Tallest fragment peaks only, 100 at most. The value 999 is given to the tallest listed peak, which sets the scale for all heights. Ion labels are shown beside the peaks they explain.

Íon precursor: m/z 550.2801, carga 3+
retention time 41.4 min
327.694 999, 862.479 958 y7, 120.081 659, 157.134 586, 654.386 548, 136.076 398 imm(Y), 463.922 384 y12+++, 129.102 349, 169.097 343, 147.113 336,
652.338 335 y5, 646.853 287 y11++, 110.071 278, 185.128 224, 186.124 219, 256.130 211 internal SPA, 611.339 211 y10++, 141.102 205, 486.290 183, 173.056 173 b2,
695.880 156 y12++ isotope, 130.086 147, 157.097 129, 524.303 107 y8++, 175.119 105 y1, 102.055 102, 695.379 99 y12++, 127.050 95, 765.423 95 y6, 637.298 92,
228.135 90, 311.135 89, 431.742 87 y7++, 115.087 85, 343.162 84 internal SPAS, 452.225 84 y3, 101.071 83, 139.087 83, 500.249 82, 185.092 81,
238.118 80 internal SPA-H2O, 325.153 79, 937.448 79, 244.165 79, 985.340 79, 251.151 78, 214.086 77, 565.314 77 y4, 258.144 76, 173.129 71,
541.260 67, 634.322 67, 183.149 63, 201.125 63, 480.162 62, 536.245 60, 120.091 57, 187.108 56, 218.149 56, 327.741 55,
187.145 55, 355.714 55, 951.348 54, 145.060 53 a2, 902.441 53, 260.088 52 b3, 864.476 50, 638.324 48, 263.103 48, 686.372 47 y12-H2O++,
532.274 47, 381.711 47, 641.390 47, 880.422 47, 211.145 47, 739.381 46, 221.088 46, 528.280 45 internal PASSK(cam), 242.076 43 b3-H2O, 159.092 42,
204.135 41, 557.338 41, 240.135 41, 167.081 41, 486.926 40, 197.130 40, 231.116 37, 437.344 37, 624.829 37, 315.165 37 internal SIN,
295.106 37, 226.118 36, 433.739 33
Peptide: GDSPASSK(cam)PISINYR
Confidence in the match: 90%
Precursor error: -1.9 ppm
Intensity explained: 33%
Bond coverage: 11 of 14
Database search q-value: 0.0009
Protein match: Fibronectin (FN1, P02751)
Protein positions: 1616-1630
Taxon: Homo sapiens
Order taken from the database: G1-D2, N13-Y14

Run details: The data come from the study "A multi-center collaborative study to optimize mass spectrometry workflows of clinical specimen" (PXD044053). Organism of origin: Homo sapiens. Digestion protease: trypsin. Ion dissociation was performed by HCD.